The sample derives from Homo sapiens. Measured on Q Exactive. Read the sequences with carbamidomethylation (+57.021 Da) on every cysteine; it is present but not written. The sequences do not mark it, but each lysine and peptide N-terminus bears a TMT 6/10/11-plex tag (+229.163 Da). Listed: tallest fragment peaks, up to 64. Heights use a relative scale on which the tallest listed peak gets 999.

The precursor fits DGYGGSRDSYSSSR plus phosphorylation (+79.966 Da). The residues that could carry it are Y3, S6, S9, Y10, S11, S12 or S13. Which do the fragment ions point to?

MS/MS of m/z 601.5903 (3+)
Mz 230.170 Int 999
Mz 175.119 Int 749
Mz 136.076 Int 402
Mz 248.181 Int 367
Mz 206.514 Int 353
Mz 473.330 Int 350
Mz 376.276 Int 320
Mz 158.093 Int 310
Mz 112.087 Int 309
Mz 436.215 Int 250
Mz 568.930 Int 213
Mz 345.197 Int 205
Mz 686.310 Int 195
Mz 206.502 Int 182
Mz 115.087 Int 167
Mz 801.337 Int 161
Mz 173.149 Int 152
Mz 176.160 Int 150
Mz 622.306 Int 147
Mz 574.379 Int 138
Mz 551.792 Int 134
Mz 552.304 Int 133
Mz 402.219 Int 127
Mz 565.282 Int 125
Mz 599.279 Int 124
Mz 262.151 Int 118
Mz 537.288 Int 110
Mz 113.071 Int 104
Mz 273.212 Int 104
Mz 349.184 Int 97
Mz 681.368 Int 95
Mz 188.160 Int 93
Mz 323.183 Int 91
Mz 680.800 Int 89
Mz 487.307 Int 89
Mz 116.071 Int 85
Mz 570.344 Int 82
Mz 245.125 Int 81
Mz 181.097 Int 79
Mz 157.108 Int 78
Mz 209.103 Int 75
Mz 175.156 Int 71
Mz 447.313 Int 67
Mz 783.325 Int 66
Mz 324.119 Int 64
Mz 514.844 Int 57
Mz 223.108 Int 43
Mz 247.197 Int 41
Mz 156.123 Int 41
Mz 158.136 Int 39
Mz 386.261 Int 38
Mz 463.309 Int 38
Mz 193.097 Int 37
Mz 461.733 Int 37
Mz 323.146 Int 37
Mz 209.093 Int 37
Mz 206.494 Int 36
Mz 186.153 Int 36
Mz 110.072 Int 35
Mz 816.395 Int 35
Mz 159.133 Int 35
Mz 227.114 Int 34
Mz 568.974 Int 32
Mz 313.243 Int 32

The modified site is S6, giving DGYGGS[Phospho]RDSYSSSR. The observation of b3 at 565.282 and b4 at 622.306 is consistent with S6 and inconsistent with Y3. Judged by y6 at 686.310 and y7 at 801.337, the fit is to S6 and not to S9. A fit to y5 at 599.279, y6 at 686.310 and y7 at 801.337 is obtained with S6 and not with Y10.

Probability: 0.95
Annotated peaks: y1 at 175.119, y2 at 262.151, y3 at 349.184, y4 at 436.215, y5 at 599.279, y6 at 686.310, y7 at 801.337, b1 at 345.197, b2 at 402.219, b3 at 565.282, b4 at 622.306, y1-H2O at 157.108, y1-NH3 at 158.093, y2-NH3 at 245.125, y7-H2O at 783.325, y13-H3PO4++ at 680.800, a3 at 537.288, p-H3PO4+++ at 568.930, imm. R-NH3 at 112.087, imm. Y at 136.076, tag ion at 230.170